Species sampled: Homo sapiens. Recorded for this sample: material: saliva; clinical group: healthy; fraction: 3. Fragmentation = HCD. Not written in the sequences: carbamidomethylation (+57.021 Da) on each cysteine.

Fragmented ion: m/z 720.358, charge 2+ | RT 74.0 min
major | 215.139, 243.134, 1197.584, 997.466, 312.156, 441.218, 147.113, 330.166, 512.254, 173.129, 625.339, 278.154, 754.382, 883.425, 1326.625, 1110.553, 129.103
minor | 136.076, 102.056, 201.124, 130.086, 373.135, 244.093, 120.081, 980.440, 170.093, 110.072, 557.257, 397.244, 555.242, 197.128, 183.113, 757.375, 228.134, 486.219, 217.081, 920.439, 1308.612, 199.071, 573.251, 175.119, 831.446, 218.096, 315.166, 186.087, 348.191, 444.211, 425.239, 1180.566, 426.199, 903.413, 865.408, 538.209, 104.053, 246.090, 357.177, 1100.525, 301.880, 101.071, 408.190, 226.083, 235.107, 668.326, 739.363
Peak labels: 102.056 imm(E); 104.053 imm(M); 129.103 y1-H2O; 130.086 y1-NH3; 136.076 imm(Y); 147.113 y1; 173.129 SL-CO internal; 183.113 SL-H2O internal; 199.071 ES-H2O internal; 201.124 SL internal; 215.139 a2; 217.081 ES internal; 226.083 NE-H2O internal; 228.134 LN internal; 235.107 AY internal; 243.134 b2; 244.093 NE internal; 278.154 y2; 312.156 b3-H2O; 315.166 SLN internal; 330.166 b3; 348.191 LAY internal; 357.177 LNE internal; 373.135 NEE internal; 425.239 b4-H2O; 441.218 y3; 444.211 ESLN internal; 486.219 LNEE internal; 512.254 y4; 625.339 y5; 668.326 b6-H2O; 754.382 y6; 865.408 y7-H2O; 883.425 y7; 980.440 y8-NH3; 997.466 y8; 1110.553 y9; 1180.566 y10-NH3; 1197.584 y10; 1308.612 y11-H2O; 1326.625 y11
Top candidate: IESLNEELAYMK
Confidence: confident
Mods: none | Molecular formula: C63H102N14O22S | Monoisotopic mass: 1438.7014 Da | Matched intensity: 87%